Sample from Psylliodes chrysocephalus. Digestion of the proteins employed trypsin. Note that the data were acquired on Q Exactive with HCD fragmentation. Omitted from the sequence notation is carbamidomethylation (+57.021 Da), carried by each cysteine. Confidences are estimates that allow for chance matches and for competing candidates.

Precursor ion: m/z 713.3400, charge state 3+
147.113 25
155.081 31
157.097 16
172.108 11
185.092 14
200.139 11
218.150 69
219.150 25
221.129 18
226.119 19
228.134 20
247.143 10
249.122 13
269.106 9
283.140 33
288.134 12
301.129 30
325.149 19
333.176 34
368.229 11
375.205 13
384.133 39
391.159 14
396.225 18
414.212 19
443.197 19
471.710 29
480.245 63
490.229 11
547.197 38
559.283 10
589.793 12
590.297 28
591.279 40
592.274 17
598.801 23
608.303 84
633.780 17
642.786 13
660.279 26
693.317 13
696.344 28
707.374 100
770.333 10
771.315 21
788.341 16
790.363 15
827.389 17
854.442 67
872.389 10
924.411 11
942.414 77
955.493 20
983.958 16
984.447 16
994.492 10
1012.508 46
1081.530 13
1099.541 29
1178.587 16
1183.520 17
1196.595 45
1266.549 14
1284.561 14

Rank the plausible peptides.
GPQLYHMDPSGTFVQFDAK (very strong)

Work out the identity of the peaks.
707.37: y6 | 608.30: y5 | 942.41: b8 | 218.15: y2 | 854.44: y7 | 480.25: y4 | 1012.51: y9 | 1196.60: y11 | 591.28: y5-NH3 | 384.13: int(HMD) | 547.20: int(YHMD) | 333.18: y3 | 283.14: b3 | 155.08: b2 | 301.13: int(YH) | 1099.54: y10 | 471.71: b8++ | 590.30: y5-H2O | 696.34: b6 | 219.15: int(FV-CO) | 147.11: y1 | 598.80: y11++ | 955.49: y8 | 228.13: int(VQ) | 414.21: int(LYH) | 226.12: int(PQ) | 221.13: int(TF-CO) | 396.23: b4 | 827.39: b7 | 633.78: b12-H2O++ | 1183.52: b11 | 1178.59: y11-H2O | 157.10: int(PS-CO) | 983.96: y17-NH3++ | 790.36: y14++ | 1284.56: b12 | 391.16: int(QFD) | 185.09: int(PS) | 1266.55: b12-H2O | 249.12: int(TF) | 642.79: b12++ | 375.21: int(FVQ) | 1081.53: y10-H2O | 589.79: y11-H2O++ | 924.41: b8-H2O | 200.14: y2-H2O | 490.23: int(VQFD) | 368.23: a4 | 247.14: int(FV) | 559.28: b5 | 994.49: y9-H2O | 269.11: int(HM)

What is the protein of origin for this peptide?
Proteasome subunit alpha type (PSYICH_LOCUS7983, A0A9P0G9H0), residues 150 to 168.